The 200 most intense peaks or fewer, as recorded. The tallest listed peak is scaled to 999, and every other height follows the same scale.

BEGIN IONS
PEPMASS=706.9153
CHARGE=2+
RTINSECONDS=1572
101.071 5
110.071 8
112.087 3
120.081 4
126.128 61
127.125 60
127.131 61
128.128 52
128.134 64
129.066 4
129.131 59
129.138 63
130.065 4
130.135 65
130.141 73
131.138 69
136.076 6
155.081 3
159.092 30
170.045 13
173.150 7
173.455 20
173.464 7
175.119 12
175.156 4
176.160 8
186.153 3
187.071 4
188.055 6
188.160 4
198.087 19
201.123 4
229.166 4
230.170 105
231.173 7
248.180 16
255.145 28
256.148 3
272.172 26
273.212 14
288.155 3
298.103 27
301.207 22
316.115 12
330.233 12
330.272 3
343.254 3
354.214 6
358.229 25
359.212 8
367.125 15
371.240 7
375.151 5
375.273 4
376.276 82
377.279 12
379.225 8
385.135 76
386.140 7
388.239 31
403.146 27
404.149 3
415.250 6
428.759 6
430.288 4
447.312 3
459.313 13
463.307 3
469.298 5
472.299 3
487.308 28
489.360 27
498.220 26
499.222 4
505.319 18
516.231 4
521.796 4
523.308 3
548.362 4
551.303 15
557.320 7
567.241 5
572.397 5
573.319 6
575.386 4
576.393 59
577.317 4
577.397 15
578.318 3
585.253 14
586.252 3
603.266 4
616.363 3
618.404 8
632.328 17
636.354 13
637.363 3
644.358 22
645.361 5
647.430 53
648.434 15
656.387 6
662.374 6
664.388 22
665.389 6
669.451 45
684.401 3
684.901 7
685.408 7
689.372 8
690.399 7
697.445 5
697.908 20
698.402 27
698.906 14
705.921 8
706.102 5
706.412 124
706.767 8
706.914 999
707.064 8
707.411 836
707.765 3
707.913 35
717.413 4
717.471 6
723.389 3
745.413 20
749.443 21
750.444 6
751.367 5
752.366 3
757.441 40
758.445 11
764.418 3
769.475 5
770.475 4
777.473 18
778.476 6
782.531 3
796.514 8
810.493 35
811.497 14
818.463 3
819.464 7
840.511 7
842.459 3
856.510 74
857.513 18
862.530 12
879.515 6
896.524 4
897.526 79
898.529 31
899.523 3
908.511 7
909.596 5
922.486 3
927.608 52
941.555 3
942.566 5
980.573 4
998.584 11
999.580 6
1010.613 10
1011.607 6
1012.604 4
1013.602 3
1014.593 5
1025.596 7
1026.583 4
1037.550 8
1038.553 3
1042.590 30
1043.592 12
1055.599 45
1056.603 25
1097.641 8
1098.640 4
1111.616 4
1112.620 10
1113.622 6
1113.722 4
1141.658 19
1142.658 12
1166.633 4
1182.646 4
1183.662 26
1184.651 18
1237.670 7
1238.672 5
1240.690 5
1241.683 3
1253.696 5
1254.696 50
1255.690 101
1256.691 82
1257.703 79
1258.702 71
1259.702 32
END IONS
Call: (+229.16)-QGGTALVWVPR
Probability correct: 99%
Theoretical neutral mass: 1411.8139 Da; Matched intensity: 60%; Backbone bonds with an ion: 10 of 10; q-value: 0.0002; Taxon: Homo sapiens; Measured neutral mass: 1411.816 Da; Residues whose order the peaks leave open: none
Matched peaks: 175.119: y1, 272.172: y2, 371.240: y3, 557.320: y4, 656.387: y5, 769.475: y6, 840.511: y7, 941.555: y8, 998.584: y9, 1055.599: y10, 358.229: b1, 415.250: b2, 573.319: b4, 644.358: b5, 757.441: b6, 856.510: b7, 1042.590: b8, 1141.658: b9, 255.145: y2-NH3, 354.214: y3-NH3, 980.573: y9-H2O, 330.233: a1, 616.363: a5, 1014.593: a8, 697.908: precursor-H2O²⁺, 698.402: precursor-NH3²⁺, 706.914: precursor²⁺, 101.071: Q immonium, 112.087: R-NH3 immonium, 159.092: W immonium, 230.170: cleaved tag, 126.128: reporter, 127.125: reporter, 127.131: reporter, 128.128: reporter, 128.134: reporter, 129.131: reporter, 129.138: reporter, 130.135: reporter, 130.141: reporter, 131.138: reporter, 231.173: cleaved tag isotope, 256.148: y2-NH3 isotope, 645.361: b5 isotope, 698.906: precursor-NH3²⁺ isotope, 707.411: precursor²⁺ isotope, 707.913: precursor²⁺ 2nd isotope, 758.445: b6 isotope, 770.475: y6 isotope, 857.513: b7 isotope, 999.580: y9 isotope, 1043.592: b8 isotope, 1056.603: y10 isotope, 1142.658: b9 isotope

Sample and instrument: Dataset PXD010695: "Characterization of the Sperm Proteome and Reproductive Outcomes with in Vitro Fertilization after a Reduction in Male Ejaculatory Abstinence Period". Organism: Homo sapiens. Conditions of this sample: material: sperm from semen; clinical group: normal. Protein digestion was performed with trypsin. Spectra were acquired by HCD fragmentation; the instrument was Orbitrap Fusion.